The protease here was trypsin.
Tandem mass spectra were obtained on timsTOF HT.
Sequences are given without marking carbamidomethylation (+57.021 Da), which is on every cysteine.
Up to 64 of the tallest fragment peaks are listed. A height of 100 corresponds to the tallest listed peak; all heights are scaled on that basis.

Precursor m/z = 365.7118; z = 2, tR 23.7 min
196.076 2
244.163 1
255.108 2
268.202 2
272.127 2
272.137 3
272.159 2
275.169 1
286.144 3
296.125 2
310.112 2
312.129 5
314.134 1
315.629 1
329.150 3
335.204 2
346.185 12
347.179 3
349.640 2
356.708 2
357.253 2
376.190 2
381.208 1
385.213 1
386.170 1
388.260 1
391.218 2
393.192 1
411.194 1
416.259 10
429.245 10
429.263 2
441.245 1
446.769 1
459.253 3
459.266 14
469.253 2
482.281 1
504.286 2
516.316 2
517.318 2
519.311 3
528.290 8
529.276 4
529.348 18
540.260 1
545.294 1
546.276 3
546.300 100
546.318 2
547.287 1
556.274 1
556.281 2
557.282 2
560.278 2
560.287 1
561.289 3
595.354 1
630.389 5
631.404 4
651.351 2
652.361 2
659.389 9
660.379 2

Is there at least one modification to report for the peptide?
Modifications to report: none.

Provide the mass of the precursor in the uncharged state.
Take the m/z, subtract 1.00728, multiply what remains by 2, and you get 729.409 Da.

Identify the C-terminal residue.
Arginine, symbol R.

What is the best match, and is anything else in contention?
ALSLGNR, probability 95%

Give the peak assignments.
m/z 244.163: a3
m/z 272.137: y2-NH3
m/z 272.159: b3
m/z 346.185: y3
m/z 356.708: precursor-H2O++
m/z 459.266: y4
m/z 528.290: y5-H2O
m/z 529.276: y5-NH3
m/z 546.300: y5
m/z 659.389: y6

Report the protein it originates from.
Crotonobetainyl-CoA reductase (NEF87_001191, A0ABY6HN16), residues 30 to 36.